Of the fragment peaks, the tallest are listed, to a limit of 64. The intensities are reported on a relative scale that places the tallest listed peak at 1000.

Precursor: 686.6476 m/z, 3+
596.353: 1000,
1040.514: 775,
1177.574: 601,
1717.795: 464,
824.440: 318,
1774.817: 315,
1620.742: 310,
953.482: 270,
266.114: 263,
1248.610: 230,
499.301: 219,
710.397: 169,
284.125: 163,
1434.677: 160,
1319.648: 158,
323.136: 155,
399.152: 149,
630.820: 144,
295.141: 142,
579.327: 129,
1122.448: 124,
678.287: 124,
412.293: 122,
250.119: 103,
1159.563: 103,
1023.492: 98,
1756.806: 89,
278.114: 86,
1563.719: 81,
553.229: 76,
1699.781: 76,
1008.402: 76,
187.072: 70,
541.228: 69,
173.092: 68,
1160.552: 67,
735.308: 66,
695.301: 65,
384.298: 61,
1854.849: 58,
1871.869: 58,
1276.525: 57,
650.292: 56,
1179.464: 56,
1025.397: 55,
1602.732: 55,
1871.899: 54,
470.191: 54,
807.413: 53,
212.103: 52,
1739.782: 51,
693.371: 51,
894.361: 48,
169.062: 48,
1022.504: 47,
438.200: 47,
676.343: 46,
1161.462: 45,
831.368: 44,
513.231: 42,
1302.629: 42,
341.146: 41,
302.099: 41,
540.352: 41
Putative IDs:
  EGPGPGEDAAHSENNPPRNL [99%]
Mods: none
Calculated monoisotopic mass: 2056.9199 Da
Mass error: +0.5 ppm
Explained intensity: 80%
Bonds covered: 15 of 19
Observed mass: 2056.921 Da
Residues whose order the peaks leave open: E1-G2, P17-L20
Peak assignments:
596.353: 1000 [y5],
1040.514: 775 [y9],
1177.574: 601 [y10],
1717.795: 464 [y16],
824.440: 318 [y7],
1774.817: 315 [y17],
1620.742: 310 [y15],
953.482: 270 [y8],
266.114: 263 [b3-H2O],
1248.610: 230 [y11],
499.301: 219 [y4],
710.397: 169 [y6],
284.125: 163 [b3],
1434.677: 160 [y13],
1319.648: 158 [y12],
323.136: 155 [b4-H2O],
399.152: 149 [int PGED],
630.820: 144 [?],
295.141: 142 [?],
579.327: 129 [y5-NH3],
1122.448: 124 [?],
678.287: 124 [?],
412.293: 122 [?],
250.119: 103 [?],
1159.563: 103 [y10-H2O],
1023.492: 98 [y9-NH3],
1756.806: 89 [y17-H2O],
278.114: 86 [?],
1563.719: 81 [y14],
553.229: 76 [b12++],
1699.781: 76 [y16-H2O],
1008.402: 76 [?],
187.072: 70 [b2],
541.228: 69 [int PGEDAA],
173.092: 68 [?],
1160.552: 67 [y10-NH3],
735.308: 66 [?],
695.301: 65 [?],
384.298: 61 [?],
1854.849: 58 [y18-NH3],
1871.869: 58 [y18],
1276.525: 57 [?],
650.292: 56 [?],
1179.464: 56 [?],
1025.397: 55 [?],
1602.732: 55 [y15-H2O],
1871.899: 54 [?],
470.191: 54 [int PGEDA],
807.413: 53 [y7-NH3],
212.103: 52 [int NP],
1739.782: 51 [?],
693.371: 51 [y6-NH3],
894.361: 48 [?],
169.062: 48 [b2-H2O],
1022.504: 47 [y9-H2O],
438.200: 47 [b5],
676.343: 46 [?],
1161.462: 45 [?],
831.368: 44 [?],
513.231: 42 [?],
1302.629: 42 [y12-NH3],
341.146: 41 [b4],
302.099: 41 [int GED],
540.352: 41 [?]

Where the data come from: The material is from Caenorhabditis elegans. Conditions of this sample: strain: syp-4::ha(ie29); gfp::cosa-1(meIs8); genotype: HA-tagged SYP-4, GFP-tagged COSA-1; material: meiotic nuclei from germline; time: young adult (48 hours after L1); medium: peptone-enriched nematode growth medium with E. coli OP50; treatment: bait: anti-HA antibody (SYP-4::HA); extract: anti-HA immunoprecipitation, in-gel digestion. Protease for the digest: chymotrypsin.